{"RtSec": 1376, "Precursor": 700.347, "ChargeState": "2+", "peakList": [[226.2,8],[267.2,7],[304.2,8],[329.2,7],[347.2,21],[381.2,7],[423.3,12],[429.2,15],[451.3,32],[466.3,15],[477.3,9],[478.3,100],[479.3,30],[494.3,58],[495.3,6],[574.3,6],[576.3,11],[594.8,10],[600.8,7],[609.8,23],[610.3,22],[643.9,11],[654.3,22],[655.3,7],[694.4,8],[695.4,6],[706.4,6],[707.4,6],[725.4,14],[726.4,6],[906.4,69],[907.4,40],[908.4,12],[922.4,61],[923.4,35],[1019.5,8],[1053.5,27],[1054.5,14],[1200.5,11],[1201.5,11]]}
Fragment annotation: b3-H2O+ (329.2), b3+ (347.2), y3+ (381.2), a4+ (466.3), b4-NH3+ (477.3), y4+ (478.3), y4+ isotope (479.3), b4+ (494.3), b4+ isotope (495.3), b5-NH3+ (574.3), y5-NH3+ (576.3), b11++ (609.8), y6+ (694.4), b6+ (706.4), y8+ (906.4), y8+ isotope (907.4), b8+ (922.4), b8+ isotope (923.4), b9+ (1019.5), y9+ (1053.5), y9+ isotope (1054.5), y10+ (1200.5)
Match: AKFFPDTDPKAY
Confidence: 99%
Alternatives: none
Calculated monoisotopic mass: 1398.6820 Da | Intensity explained: 73% | Source protein: Recoverin (RCVRN, P35243) | Position in protein: 54-65 | Species: Homo sapiens | Observed mass: 1398.679 Da

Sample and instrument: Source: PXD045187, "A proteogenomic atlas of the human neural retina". The sample analysed here came from Homo sapiens. Sample conditions: material: neural retina; clinical group: healthy (no visual impairment). Digest: chymotrypsin. Note that the instrument was timsTOF Pro 2. MS2 resolution: low (0.5 m/z tolerance).